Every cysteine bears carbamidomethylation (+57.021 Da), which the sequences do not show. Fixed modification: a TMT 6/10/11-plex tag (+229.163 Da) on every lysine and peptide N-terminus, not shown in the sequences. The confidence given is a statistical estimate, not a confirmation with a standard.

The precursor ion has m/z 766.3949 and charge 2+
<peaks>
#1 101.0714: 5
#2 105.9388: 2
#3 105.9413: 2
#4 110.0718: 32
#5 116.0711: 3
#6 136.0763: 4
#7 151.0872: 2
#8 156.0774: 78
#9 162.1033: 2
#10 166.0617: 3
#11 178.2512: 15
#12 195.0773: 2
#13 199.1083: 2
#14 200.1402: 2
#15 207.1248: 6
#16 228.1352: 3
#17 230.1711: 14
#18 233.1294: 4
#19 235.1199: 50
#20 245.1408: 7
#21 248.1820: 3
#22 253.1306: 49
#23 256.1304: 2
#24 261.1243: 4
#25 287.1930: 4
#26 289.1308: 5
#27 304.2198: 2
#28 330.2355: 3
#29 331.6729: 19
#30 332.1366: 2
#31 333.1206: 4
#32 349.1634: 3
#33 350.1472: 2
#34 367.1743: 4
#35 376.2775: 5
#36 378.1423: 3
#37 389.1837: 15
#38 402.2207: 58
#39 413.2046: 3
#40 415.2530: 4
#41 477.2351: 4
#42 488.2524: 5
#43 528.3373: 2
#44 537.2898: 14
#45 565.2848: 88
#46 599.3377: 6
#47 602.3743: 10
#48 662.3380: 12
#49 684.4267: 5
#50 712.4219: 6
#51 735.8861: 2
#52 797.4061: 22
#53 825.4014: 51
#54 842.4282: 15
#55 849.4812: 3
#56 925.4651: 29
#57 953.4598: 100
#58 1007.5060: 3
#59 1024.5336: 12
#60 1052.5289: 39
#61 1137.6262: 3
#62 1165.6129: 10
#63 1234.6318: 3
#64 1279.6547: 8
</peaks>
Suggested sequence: GDYPYQVINPH - tentative; or GDYPYQVLNPH - tentative
These differ only by I and L, which have the same mass.
Annotation for the first candidate: Q immonium 101.0714, H immonium 110.0718, Y immonium 136.0763, y1+ 156.0774, int. QV-CO 200.1402, int. QV 228.1352, tag ion 230.1711, int. YP-CO 233.1294, y2-H2O+ 235.1199, y2+ 253.1306, int. YP 261.1243, b1+ 287.1930, y3-H2O+ 349.1634, y3-NH3+ 350.1472, y3+ 367.1743, int. PYQ 389.1837, b2+ 402.2207, int. PYQV 488.2524, a3+ 537.2898, b3+ 565.2848, b4+ 662.3380, a5+ 797.4061, b5+ 825.4014, a6+ 925.4651, b6+ 953.4598, a7+ 1024.5336, b7+ 1052.5289, a8+ 1137.6262, b8+ 1165.6129, b9+ 1279.6547

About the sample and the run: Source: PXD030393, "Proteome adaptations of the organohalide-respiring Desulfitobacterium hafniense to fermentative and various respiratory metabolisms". The biological material was derived from Desulfitobacterium hafniense DCB-2. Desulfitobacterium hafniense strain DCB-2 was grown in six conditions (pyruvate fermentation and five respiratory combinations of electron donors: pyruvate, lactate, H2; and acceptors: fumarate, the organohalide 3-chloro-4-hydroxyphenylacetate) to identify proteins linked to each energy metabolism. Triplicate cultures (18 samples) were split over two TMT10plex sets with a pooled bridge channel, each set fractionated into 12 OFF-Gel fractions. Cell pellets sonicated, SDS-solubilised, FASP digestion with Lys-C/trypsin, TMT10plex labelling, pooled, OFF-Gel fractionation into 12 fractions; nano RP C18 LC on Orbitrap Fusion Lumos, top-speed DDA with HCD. Recorded for this sample: strain: DCB-2; material: cells; extract: OFF-Gel peptide fraction; fraction: 05. Digestion: trypsin. Instrument = Orbitrap Fusion Lumos; fragmentation = HCD.